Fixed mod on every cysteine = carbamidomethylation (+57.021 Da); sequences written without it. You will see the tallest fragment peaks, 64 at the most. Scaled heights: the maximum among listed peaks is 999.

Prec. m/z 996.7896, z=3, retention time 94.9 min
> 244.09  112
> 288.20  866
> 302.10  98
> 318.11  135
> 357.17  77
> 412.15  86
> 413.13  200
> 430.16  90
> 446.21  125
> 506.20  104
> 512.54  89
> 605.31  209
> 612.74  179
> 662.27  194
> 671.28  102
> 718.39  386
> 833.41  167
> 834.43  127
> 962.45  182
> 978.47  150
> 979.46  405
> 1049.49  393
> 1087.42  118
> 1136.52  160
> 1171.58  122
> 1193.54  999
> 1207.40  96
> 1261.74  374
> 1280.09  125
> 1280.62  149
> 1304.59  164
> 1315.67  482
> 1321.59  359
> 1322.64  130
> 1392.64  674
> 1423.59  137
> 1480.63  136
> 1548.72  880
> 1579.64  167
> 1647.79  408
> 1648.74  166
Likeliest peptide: QDGEMSWAAEHVVGVAQGSSEDIMADLR (confidence 0.99)
Modifications: none; Formula: C124H194N36O46S2; Precursor mass error: +2.7 ppm; Bonds covered: 14 of 27; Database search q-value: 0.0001
Annotated peaks: b2 (244.09), y2 (288.20), DGE internal (302.10), GEM internal (318.11), b4-H2O (412.15), b4-NH3 (413.13), b4 (430.16), y5 (605.31), b11-H2O++ (612.74), b12-H2O++ (662.27), b12++ (671.28), y6 (718.39), y7 (833.41), y8 (962.45), y9 (1049.49), b10-H2O (1087.42), y10 (1136.52), y11 (1193.54), y24++ (1280.09), y12-NH3 (1304.59), y12 (1321.59), y13 (1392.64), b13-NH3 (1423.59), b14-NH3 (1480.63), y15 (1548.72), y16 (1647.79)

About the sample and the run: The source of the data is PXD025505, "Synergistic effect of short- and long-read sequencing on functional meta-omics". The sample: organism: human gut metagenome; material: feces; clinical group: healthy; extract: protein fraction from sequential DNA/RNA/protein extraction, in-gel tryptic digest. The peptides result from digestion with trypsin. Measurements were performed with Q Exactive HF as the instrument.